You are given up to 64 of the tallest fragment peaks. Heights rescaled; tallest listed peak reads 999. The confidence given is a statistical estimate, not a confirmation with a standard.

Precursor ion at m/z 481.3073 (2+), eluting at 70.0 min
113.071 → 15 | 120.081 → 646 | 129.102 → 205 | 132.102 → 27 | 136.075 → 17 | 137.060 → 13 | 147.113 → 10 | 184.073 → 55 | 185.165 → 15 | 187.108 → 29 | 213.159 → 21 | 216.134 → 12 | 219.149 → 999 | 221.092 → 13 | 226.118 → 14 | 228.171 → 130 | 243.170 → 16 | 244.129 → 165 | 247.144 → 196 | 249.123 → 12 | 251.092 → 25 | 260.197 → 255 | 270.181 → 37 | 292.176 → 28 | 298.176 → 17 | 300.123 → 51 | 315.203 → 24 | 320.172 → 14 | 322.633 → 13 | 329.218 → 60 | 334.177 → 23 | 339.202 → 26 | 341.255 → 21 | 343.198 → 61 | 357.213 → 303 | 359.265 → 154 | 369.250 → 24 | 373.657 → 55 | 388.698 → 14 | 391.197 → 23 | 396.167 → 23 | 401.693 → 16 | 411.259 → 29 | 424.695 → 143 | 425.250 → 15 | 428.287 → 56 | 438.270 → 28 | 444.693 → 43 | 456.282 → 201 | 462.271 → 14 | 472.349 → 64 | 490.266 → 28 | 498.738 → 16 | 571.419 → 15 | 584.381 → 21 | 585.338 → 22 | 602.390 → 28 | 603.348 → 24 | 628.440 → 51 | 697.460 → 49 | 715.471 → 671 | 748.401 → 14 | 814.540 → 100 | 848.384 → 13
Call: FVSGVIVKI
Conf.: 99%
Elemental formula: C47H80N10O11
Calculated monoisotopic mass: 960.6008 Da
Intensity explained: 76%
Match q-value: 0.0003
Fragment ions:
113.071 → 15 "unassigned" | 120.081 → 646 "imm F" | 129.102 → 205 "unassigned" | 132.102 → 27 "y1" | 136.075 → 17 "unassigned" | 137.060 → 13 "unassigned" | 147.113 → 10 "unassigned" | 184.073 → 55 "unassigned" | 185.165 → 15 "int(VI-CO)" | 187.108 → 29 "int(VS)" | 213.159 → 21 "int(VI)" | 216.134 → 12 "unassigned" | 219.149 → 999 "a2" | 221.092 → 13 "unassigned" | 226.118 → 14 "int(VSG-H2O)" | 228.171 → 130 "int(VK)" | 243.170 → 16 "y2-NH3" | 244.129 → 165 "int(VSG)" | 247.144 → 196 "b2" | 249.123 → 12 "unassigned" | 251.092 → 25 "unassigned" | 260.197 → 255 "y2" | 270.181 → 37 "int(GVI)" | 292.176 → 28 "unassigned" | 298.176 → 17 "unassigned" | 300.123 → 51 "unassigned" | 315.203 → 24 "unassigned" | 320.172 → 14 "unassigned" | 322.633 → 13 "unassigned" | 329.218 → 60 "unassigned" | 334.177 → 23 "b3" | 339.202 → 26 "unassigned" | 341.255 → 21 "y3-H2O" | 343.198 → 61 "int(VSGV)" | 357.213 → 303 "int(SGVI)" | 359.265 → 154 "y3" | 369.250 → 24 "int(GVIV)" | 373.657 → 55 "unassigned" | 388.698 → 14 "unassigned" | 391.197 → 23 "b4" | 396.167 → 23 "unassigned" | 401.693 → 16 "unassigned" | 411.259 → 29 "unassigned" | 424.695 → 143 "unassigned" | 425.250 → 15 "unassigned" | 428.287 → 56 "unassigned" | 438.270 → 28 "unassigned" | 444.693 → 43 "unassigned" | 456.282 → 201 "unassigned" | 462.271 → 14 "a5" | 472.349 → 64 "y4" | 490.266 → 28 "b5" | 498.738 → 16 "unassigned" | 571.419 → 15 "y5" | 584.381 → 21 "unassigned" | 585.338 → 22 "b6-H2O" | 602.390 → 28 "unassigned" | 603.348 → 24 "b6" | 628.440 → 51 "y6" | 697.460 → 49 "y7-H2O" | 715.471 → 671 "y7" | 748.401 → 14 "unassigned" | 814.540 → 100 "y8" | 848.384 → 13 "unassigned"

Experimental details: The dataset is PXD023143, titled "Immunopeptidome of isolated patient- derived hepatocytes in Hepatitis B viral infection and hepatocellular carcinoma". The biological source of the sample is Homo sapiens. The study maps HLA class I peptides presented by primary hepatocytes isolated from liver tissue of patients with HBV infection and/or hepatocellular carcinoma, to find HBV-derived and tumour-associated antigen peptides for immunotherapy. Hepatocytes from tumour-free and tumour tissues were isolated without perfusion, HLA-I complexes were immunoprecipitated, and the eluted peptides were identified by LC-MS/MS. Conditions of this sample: extract: HLA-I bound peptides (immunoprecipitation). No protease was added before measurement. Fragmentation by HCD; spectra measured on Orbitrap Fusion Lumos.